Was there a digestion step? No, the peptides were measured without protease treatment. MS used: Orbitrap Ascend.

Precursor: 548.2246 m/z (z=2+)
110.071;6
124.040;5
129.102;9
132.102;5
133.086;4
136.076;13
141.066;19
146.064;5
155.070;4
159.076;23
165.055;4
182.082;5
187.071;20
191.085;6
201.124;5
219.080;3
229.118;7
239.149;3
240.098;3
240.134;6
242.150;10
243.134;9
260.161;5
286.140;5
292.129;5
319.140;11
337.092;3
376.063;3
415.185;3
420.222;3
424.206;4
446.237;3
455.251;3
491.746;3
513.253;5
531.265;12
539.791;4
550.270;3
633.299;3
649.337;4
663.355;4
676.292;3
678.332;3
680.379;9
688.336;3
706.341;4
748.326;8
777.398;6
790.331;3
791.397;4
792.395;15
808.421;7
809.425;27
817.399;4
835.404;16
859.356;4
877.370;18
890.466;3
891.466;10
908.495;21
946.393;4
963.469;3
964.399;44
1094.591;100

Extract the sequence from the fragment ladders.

Precursor: m/z 548.2246; charge: 2+; neutral mass: 1094.435 Da.

Here is the y series, read from the C-terminus and starting from water plus a proton (19.018):
y1 182.082: +163.064 = Y
y2 319.140: +137.058 = H
y 633.299: +314.159 = a gap that fits K + W (order open)
y 748.326: +115.027 = D
y 877.370: +129.044 = E
y 964.399: +87.029 = S
End of the y ladder to MH+: 131.04 = M

These singly charged ions give only part of the sequence: MSED(314.159 Da)HY.

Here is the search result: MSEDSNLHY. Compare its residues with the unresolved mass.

314.159 Da is SNL, whose residues add up to 314.159.
The peptide's calculated mass is 1094.434 Da.

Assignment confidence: firm, 99%
Fragment matches:
* 182.082 = y(1)
* 319.140 = y(2)
* 633.299 = y(5)
* 748.326 = y(6)
* 877.370 = y(7)
* 964.399 = y(8)
* 219.080 = b(2)
* 859.356 = y(7)-H2O
* 946.393 = y(8)-H2O
* 191.085 = a(2)
* 110.071 = H immonium
* 136.076 = Y immonium
Likely co-fragmented peptide: GEVEKYQQL (2+, m/z 547.28): y(1) 132.102, b(2) 187.071, y(2) 260.161, b(3) 286.140, b(4) 415.185, b(6) 706.341, y(6) 808.421